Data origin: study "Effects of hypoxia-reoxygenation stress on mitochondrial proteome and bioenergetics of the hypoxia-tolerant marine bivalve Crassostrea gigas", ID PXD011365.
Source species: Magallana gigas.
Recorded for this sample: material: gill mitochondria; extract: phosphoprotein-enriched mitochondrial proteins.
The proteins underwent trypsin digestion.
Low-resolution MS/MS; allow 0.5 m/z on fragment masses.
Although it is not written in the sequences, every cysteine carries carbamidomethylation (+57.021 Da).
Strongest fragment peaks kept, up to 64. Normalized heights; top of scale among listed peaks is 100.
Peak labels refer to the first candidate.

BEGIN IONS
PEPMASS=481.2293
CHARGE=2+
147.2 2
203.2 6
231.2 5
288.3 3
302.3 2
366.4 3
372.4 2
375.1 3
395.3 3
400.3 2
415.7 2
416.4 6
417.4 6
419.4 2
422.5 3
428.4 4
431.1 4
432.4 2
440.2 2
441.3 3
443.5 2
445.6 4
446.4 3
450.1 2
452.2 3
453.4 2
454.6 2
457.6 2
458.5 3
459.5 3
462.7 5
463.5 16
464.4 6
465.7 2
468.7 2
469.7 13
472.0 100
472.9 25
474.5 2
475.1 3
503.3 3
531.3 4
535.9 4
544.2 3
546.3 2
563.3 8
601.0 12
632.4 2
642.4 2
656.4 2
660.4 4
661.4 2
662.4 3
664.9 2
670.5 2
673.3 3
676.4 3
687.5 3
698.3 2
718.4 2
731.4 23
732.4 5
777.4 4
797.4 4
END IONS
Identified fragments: 531.3 y5; 660.4 y6 +E; 731.4 y7 +A; 231.2 b2 +MV; 642.4 y6-H2O; 203.2 a2; 472.0 prec-H2O^2; 661.4 y6 M+1; 732.4 y7 M+1
Leading candidate: MVAENGQGR
Confidence: very strong
Modifications: none
Chemical formula: C37H64N14O14S
Calculated mass: 960.4447 Da
Matched intensity: 41%
Bonds covered: 3 of 8